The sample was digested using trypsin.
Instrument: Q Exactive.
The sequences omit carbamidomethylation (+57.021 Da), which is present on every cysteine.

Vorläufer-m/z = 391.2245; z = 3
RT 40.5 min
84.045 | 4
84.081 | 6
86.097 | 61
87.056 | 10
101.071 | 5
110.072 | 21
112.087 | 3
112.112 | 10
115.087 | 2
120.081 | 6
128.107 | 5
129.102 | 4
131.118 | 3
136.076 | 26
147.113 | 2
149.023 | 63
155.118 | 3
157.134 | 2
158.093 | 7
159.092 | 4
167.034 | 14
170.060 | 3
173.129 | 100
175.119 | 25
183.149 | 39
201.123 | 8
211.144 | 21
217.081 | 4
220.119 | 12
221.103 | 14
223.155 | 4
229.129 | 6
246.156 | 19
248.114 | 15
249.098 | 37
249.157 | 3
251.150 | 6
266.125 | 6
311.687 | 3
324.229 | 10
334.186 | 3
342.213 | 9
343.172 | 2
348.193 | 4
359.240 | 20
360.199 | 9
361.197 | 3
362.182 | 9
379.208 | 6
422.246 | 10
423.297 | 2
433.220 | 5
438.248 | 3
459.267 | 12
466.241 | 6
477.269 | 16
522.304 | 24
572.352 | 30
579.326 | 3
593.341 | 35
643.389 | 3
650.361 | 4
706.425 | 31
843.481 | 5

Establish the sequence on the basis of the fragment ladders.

From precursor m/z 391.2245 and charge 3+, the neutral mass comes to 1170.652 Da.

Take water plus a proton (19.018) as the start and read the y series from the C-terminus:
y1 175.119: +156.101 = R
y2 246.156: +71.037 = A
y3 359.240: +113.084 = L/I
y4 522.304: +163.064 = Y
y5 593.341: +71.037 = A
y6 706.425: +113.084 = L/I
y7 843.481: +137.056 = H
Last y ion to MH+: 328.18 = a gap that this step does not resolve

Take a proton (1.007) as the start and read the b series from the N-terminus:
b2 201.123: +200.116 = a gap consistent with L/I + S, or T + V
b4 466.241: +265.118 = a gap consistent with H + Q
b5 579.326: +113.085 = L/I
b6 650.361: +71.035 = A

The complement of y 843.481 lies 128.06 from b 201.123: Q

Partial sequence: <200.116>QHLAYLAR. Each L may be isoleucine.

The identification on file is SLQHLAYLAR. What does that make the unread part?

SL weighs 200.116, for the gap of 200.116.
Whole peptide: calculated 1170.651 Da, measured 1170.652.

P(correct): 0.99
Fragment ions: Q-NH3 immonium at 84.05 | L/I immonium at 86.10 | Q immonium at 101.07 | H immonium at 110.07 | R-NH3 immonium at 112.09 | Y immonium at 136.08 | y1-NH3 at 158.09 | a2 at 173.13 | y1 at 175.12 | b2 at 201.12 | int(HL-CO) at 223.16 | y2-NH3 at 229.13 | y2 at 246.16 | int(HL) at 251.15 | int(QH) at 266.13 | y3-NH3 at 342.21 | int(LAY) at 348.19 | y3 at 359.24 | int(LQH) at 379.21 | y7++ at 422.25 | a4 at 438.25 | b4 at 466.24 | y4 at 522.30 | b5 at 579.33 | y5 at 593.34 | b6 at 650.36 | y6 at 706.43 | y7 at 843.48